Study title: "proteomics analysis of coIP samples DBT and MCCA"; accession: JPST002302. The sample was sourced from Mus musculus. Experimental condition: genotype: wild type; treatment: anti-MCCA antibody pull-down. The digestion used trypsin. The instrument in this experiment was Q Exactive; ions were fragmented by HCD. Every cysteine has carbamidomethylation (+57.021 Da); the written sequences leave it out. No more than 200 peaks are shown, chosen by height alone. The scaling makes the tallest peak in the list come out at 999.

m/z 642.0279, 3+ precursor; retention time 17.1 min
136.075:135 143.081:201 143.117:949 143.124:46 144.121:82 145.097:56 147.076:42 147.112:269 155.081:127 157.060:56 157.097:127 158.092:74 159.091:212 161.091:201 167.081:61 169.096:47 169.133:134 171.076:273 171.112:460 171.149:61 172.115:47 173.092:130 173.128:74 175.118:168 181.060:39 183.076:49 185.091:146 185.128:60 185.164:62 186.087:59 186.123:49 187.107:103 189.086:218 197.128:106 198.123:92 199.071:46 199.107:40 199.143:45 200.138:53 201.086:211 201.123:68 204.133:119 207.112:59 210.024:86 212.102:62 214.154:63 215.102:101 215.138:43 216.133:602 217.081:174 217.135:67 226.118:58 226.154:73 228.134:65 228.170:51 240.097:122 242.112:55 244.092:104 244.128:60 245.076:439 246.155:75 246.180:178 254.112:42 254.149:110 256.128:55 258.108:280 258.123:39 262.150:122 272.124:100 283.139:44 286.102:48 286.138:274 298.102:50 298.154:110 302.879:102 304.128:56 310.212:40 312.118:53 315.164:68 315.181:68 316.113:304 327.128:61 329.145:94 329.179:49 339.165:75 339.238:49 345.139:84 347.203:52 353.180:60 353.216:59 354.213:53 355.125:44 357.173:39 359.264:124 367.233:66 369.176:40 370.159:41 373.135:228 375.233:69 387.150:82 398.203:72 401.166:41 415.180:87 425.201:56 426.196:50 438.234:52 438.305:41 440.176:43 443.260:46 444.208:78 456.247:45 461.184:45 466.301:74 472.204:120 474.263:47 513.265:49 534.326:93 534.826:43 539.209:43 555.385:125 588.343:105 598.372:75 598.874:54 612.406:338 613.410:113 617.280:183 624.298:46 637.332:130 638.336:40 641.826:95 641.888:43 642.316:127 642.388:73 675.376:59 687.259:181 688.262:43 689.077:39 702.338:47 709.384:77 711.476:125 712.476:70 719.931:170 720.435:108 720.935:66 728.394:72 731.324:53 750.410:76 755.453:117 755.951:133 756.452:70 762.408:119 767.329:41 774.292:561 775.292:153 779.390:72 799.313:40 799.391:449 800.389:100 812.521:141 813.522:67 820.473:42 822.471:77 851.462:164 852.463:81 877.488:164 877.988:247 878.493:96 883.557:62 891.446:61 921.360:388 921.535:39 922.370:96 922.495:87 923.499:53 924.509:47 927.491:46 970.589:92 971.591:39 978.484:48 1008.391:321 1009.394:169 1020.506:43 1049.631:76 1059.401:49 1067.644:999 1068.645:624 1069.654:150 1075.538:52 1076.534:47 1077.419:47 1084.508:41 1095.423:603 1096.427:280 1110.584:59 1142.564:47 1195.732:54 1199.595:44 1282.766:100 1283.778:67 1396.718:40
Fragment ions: 143.117 [a2], 144.121 [a2 13C], 147.112 [y1], 171.112 [b2], 172.115 [b2 13C], 226.118 [int GVS-H2O], 228.134 [int AGV], 228.170 [y2-H2O], 240.097 [int EAG-H2O], 244.128 [int GVS], 246.180 [y2], 254.149 [int VGP], 256.128 [int PSA], 258.108 [int EAG], 286.138 [b3], 298.102 [int N[Deamidated]EA-H2O], 310.212 [int PVI], 315.164 [int AGVS], 316.113 [int N[Deamidated]EA], 329.179 [int ATVG], 353.216 [int VGPV], 357.173 [int EAGV], 359.264 [y3], 367.233 [int GPVI], 373.135 [int N[Deamidated]EAG], 415.180 [b4], 456.247 [int PSATV], 513.265 [int PSATVG], 534.326 [y11 2+], 534.826 [y11 2+ 13C], 555.385 [y5], 598.372 [y12 2+], 598.874 [y12 2+ 13C], 612.406 [y6], 613.410 [y6 13C], 624.298 [b7-H2O], 711.476 [y7], 712.476 [y7 13C], 719.931 [y15 2+], 720.435 [y15 2+ 13C], 720.935 [y15 2+ 13C2], 755.453 [y16 2+], 755.951 [y16 2+ 13C], 756.452 [y16 2+ 13C2], 812.521 [y8], 813.522 [y8 13C], 877.488 [y18 2+], 877.988 [y18 2+ 13C], 878.493 [y18 2+ 13C2], 883.557 [y9], 970.589 [y10], 971.591 [y10 13C], 1049.631 [y11-H2O], 1067.644 [y11], 1068.645 [y11 13C], 1069.654 [y11 13C2], 1195.732 [y12], 1282.766 [y13], 1283.778 [y13 13C]
Sequences that fit: {"AVN[Deamidated]EAGVSKPSATVGPVIVK": 0.99}
Modified residues: deamidation on N3; Molecular formula: C85H146N22O28; Calculated mass: 1923.0677 Da; Precursor mass error: -3.0 ppm; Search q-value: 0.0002; Protein: Titin (Ttn, A2ASS6); Protein positions: 17882-17901; Species: Mus musculus; Precursor neutral mass: 1923.062 Da